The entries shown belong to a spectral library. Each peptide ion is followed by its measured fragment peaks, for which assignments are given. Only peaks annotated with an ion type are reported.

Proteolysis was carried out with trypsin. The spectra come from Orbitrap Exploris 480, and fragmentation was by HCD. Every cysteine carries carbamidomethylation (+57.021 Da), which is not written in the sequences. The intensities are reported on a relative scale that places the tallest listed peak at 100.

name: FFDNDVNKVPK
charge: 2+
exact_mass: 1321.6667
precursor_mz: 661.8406
mzs: [120.081,129.102,130.086,147.113,226.154,243.144,244.165,267.149,295.144,343.235,345.102,410.171,457.257,514.772,585.373,588.307,639.241,684.445,799.466,852.349,913.510,980.456,1011.505,1028.539,1061.499,1062.491,1079.515,1175.607]
intensities: [87.26,25.98,4.98,15.82,12.43,8.65,100.00,66.60,15.33,8.07,4.60,6.99,7.38,13.73,6.40,20.40,6.37,8.30,4.16,3.63,12.83,7.97,6.79,36.94,7.10,7.71,34.23,4.20]
assignment: ["imm. F","y1-H2O","y1-NH3","y1","y2-H2O","NK internal","y2","a2","b2","y3","DND internal","b3","y8^2+","y9^2+","y5","y10^2+","b5","y6","y7","b7","y8","b8","y9-NH3","y9","b9-H2O","b9-NH3","b9","y10"]
Certainty: secure